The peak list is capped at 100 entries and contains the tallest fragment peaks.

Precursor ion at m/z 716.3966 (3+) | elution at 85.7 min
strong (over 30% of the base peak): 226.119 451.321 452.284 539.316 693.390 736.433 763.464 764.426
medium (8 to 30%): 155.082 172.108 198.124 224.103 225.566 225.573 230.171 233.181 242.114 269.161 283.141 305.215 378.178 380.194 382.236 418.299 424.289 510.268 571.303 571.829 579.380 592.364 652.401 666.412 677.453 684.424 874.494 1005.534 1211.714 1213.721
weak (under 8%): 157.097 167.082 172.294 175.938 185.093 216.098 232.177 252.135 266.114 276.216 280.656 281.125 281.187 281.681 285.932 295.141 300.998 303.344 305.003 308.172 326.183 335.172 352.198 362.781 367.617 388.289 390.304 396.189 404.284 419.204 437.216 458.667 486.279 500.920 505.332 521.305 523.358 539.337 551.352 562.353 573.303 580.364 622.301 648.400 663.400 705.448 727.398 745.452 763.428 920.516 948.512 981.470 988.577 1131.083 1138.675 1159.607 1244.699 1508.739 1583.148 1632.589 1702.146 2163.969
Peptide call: (tmtpro)-FSPGAPSGPGPQPSQK(tmtpro), 0.99
Modifications: a TMTpro tag on the N-terminus and a TMTpro tag on K16
Molecular formula: C84[13C]14H153N21[15N]4O28
Error: +0.5 ppm
Bonds covered: 11 of 15
Species: Rattus norvegicus
Order not fixed by the main ion series: P3-G4, P6-S7, P9-G10, P11-Q12
Fragment annotation: y4 763.464, b5 764.426, b2 539.316, b1 452.284, internal-PQ 226.119, b4 693.390, y1 451.321, a5 736.433, y3 666.412, whole tag 305.215, internal-PG 155.082, y2 579.380, internal-SPG-H2O 224.103, b8 1005.534, y4²⁺ 382.236, y8²⁺ 571.829, a1 424.289, internal-PGPQ 380.194, internal-PQ-CO 198.124, internal-GPQ 283.141, y5-NH3 874.494, internal-SPG 242.114, internal-SP-H2O 167.082, y6 988.577, internal-PSGPG 396.189, internal-SP 185.093, internal-SP-CO 157.097, b2-H2O 521.305, y2-NH3 562.353, b10 1159.607, y4-H2O 745.452, a7 920.516, y6-NH3²⁺ 486.279, y3-H2O 648.400, internal-PGP 252.135, y2-NH3²⁺ 281.681, b7 948.512, internal-SQ 216.098

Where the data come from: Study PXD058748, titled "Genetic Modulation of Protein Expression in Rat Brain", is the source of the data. Taxon: Rattus norvegicus. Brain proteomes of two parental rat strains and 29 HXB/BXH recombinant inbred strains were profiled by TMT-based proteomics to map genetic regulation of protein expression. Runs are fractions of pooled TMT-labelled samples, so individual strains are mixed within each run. Conditions of this sample: material: whole brain. Proteins were subjected to digestion with trypsin. Spectra were recorded on Orbitrap Fusion using HCD fragmentation.